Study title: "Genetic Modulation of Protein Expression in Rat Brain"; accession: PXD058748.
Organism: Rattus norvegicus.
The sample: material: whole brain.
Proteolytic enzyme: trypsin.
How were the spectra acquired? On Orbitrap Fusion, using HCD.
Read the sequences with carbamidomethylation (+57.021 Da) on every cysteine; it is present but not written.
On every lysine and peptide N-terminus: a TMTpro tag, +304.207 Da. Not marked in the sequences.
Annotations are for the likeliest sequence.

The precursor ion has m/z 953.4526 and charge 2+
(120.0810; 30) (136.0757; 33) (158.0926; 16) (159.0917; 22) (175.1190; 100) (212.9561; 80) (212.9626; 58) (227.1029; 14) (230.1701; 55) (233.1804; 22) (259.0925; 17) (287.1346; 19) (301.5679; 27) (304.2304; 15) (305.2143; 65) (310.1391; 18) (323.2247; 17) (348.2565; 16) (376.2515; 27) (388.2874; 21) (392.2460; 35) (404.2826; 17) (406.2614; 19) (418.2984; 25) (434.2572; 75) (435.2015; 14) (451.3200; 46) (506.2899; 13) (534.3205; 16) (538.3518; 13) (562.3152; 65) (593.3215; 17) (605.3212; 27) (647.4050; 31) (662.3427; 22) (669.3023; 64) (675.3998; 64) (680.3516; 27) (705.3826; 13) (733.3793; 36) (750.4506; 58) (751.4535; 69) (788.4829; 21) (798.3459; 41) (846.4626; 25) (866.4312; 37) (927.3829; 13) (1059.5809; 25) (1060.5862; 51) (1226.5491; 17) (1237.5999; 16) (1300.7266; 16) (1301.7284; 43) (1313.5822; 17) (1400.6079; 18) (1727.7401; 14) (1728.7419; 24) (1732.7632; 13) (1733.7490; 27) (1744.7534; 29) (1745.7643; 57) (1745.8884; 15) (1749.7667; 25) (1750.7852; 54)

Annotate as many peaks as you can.
120.08	immonium F
158.09	y1-NH3
159.09	immonium W
175.12	y1
287.13	y2-NH3
305.21	whole tag
392.25	b1
435.20	y3
506.29	b2
593.32	b3
662.34	b4-H2O
669.30	y5
680.35	b4
798.35	y6
866.43	b5
927.38	y7
1226.55	y9
1237.60	b8
1313.58	y10
1400.61	y11

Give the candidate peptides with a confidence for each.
{"SNSSWLEEFSMER": "99%"}

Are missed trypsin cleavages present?
Zero missed sites.